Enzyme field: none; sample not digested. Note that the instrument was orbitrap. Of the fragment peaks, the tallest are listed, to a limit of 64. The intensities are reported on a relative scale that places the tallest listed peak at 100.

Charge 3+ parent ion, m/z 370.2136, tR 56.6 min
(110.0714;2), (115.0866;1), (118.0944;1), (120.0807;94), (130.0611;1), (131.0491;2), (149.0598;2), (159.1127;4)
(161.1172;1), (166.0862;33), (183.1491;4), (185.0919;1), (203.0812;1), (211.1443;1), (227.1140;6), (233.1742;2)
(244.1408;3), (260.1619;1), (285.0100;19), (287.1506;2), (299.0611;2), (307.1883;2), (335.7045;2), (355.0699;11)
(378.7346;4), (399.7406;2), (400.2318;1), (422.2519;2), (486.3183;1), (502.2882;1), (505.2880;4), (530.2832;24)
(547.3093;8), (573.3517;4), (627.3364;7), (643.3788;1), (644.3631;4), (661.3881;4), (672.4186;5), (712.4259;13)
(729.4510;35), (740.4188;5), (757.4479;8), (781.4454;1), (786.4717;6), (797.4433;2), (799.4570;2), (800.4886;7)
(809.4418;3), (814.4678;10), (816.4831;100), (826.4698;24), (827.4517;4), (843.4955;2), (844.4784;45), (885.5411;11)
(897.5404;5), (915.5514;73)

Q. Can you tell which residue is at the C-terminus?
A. Residue: phenylalanine (F).

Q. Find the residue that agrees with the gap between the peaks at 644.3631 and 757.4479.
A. The distance between the peaks is 113.0848, which fits the residue mass of leucine or isoleucine (L/I), 113.0841.

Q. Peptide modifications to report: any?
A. None to report.

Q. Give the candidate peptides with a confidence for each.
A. SRFRPISVF
Estimated probability: 0.99

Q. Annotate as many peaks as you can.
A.
imm. F 120.0807
y1 166.0862
internal PI-28 183.1491
internal PI 211.1443
b2-17 227.1140
b2 244.1408
b4-17 530.2832
b4 547.3093
b5-17 627.3364
b5 644.3631
a6 729.4510
b6-17 740.4188
b6 757.4479
a7 816.4831
b7-18 826.4698
b7-17 827.4517
b7 844.4784

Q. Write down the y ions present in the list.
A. y1.

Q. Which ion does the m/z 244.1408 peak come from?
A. m/z 244.1408 is assigned as b2, that is, the first 2 residues (SR), charge 1+.

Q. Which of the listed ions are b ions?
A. b2, b4, b5, b6 and b7.

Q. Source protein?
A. DDB1- and CUL4-associated factor 1 (DCAF1, Q9Y4B6), residues 1078 to 1086.